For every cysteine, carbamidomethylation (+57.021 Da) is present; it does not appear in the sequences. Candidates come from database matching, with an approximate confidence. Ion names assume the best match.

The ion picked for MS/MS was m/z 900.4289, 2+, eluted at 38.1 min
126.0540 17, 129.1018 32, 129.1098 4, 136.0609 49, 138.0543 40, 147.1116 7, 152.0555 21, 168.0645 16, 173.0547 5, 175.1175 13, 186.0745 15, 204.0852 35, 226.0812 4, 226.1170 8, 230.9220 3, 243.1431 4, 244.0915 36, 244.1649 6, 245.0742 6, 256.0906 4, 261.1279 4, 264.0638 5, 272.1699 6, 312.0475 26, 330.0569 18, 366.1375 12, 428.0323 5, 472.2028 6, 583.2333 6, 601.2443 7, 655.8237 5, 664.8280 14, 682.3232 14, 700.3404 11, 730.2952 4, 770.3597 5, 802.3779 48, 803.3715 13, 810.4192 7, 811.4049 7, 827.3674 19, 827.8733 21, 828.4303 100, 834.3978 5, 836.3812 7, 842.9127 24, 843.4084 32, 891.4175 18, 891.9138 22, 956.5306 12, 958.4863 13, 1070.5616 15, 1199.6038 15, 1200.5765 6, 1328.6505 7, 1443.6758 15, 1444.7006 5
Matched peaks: {"147.1116": "y1+ +K", "828.4303": "y7+", "956.5306": "y8+ +K", "1070.5616": "y9+ +N", "1199.6038": "y10+ +E", "1328.6505": "y11+ +E", "664.8280": "y11++", "1443.6758": "y12+ +D", "842.9127": "y15++ +GAL", "173.0547": "b2+ +DG", "244.0915": "b3+ +A", "472.2028": "b5+ +LD", "601.2443": "b6+ +E", "730.2952": "b7+ +E", "827.3674": "b15++", "129.1018": "y1-H2O+", "810.4192": "y7-H2O+", "811.4049": "y7-NH3+", "655.8237": "y11-H2O++", "770.3597": "y13-NH3++", "834.3978": "y15-NH3++", "226.0812": "b3-H2O+", "583.2333": "b6-H2O+", "891.4175": "precursor-H2O++", "891.9138": "precursor-NH3++", "243.1431": "internal-NK", "245.0742": "internal-DE", "682.3232": "internal-PGRQQD", "827.8733": "b15++ isotope", "843.4084": "y15++ isotope"}
First choice: DGALDEENKPGRQQDK [near certain]
Elemental formula: C72H118N24O30; Theoretical neutral mass: 1798.8446 Da; Cleavages seen: 10 of 15

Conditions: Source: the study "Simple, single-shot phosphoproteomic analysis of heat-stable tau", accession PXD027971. Organisms in this study: Macaca mulatta and Rattus norvegicus. The digestion used trypsin. Mass spectrometer used: Q Exactive.